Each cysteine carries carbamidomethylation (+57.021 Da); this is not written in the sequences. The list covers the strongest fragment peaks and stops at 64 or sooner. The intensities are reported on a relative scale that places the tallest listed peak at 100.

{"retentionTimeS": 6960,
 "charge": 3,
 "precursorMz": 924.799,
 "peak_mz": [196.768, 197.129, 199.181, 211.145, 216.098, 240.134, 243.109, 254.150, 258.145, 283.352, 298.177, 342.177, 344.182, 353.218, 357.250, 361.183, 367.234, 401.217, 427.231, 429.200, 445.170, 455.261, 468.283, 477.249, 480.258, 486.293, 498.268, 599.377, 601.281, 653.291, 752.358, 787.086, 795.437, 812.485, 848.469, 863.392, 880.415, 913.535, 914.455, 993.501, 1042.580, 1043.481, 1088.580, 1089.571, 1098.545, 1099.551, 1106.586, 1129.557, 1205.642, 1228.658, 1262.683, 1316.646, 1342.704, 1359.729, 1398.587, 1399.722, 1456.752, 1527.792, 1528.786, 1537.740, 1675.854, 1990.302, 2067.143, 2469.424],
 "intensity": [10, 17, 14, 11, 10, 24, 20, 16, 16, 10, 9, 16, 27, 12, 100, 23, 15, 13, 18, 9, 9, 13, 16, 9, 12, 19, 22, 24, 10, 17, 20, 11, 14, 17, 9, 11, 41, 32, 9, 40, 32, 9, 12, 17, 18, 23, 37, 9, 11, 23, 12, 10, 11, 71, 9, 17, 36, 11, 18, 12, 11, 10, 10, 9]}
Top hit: SPNKAPSLSSEFAGGNWETNVLEPLK
P(correct): 0.99
Modified residues: none | Chemical formula: C123H190N32O41 | Matched intensity: 43% | Backbone bonds with an ion: 15 of 25 | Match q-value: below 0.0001 | Precursor neutral mass: 2771.375 Da
Fragment annotation: internal PSL 298.18, y3 357.25, b4 427.23, y4-H2O 468.28, b5-H2O 480.26, y4 486.29, b5 498.27, y5 599.38, internal PSLSSE 601.28, b8 795.44, y7 812.49, y8 913.54, y9 1042.58, b11 1098.55, b11 M+1 1099.55, y21-NH3^2 1129.56, y10 1228.66, b13 1316.65, y11 1342.70, y12 1399.72, y13 1456.75, y14 1527.79, y14 M+1 1528.79

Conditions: The sample was obtained from Dicentrarchus labrax. The sample: material: liver; time: 85 days of feeding. Enzyme used for proteolysis: trypsin. Run on Q Exactive.